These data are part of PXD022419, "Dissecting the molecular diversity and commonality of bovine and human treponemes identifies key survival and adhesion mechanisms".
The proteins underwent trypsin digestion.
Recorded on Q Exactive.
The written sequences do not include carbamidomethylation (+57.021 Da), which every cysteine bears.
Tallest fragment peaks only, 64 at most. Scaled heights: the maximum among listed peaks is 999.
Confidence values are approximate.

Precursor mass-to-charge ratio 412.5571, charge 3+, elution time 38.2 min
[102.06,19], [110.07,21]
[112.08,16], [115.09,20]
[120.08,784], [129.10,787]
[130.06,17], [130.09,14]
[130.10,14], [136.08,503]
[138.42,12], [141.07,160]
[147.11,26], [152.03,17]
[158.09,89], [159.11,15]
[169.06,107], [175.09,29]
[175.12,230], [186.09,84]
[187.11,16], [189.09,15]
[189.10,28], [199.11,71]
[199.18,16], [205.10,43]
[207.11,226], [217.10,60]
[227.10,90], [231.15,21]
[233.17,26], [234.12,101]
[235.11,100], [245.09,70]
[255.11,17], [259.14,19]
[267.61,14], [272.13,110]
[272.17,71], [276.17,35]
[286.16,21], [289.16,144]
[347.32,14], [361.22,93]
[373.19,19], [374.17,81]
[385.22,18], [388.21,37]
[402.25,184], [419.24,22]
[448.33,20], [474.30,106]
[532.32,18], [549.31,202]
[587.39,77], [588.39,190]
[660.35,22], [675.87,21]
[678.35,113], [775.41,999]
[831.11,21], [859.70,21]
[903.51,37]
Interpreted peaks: 175.12: y1; 289.16: y2; 402.25: y3; 549.31: y4; 678.35: y5; 775.41: y6; 388.21: y6 2+; 903.51: y7; 186.09: b2; 272.13: y2-NH3; 385.22: y3-NH3; 660.35: y5-H2O; 169.06: b2-NH3; 158.09: a2; 199.11: PE-CO internal; 227.10: PE internal; 276.17: FK internal; 374.17: PEF internal; 102.06: immonium E; 120.08: immonium F
Candidate peptides:
1. ANFKPEFLNR	almost certain, 99%
Modifications: none
Molecular formula: C57H86N16O15
Calculated mass: 1234.6459 Da
Matched intensity: 52%
Bond coverage: 8 of 9
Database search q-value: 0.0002
Neutral mass: 1234.649 Da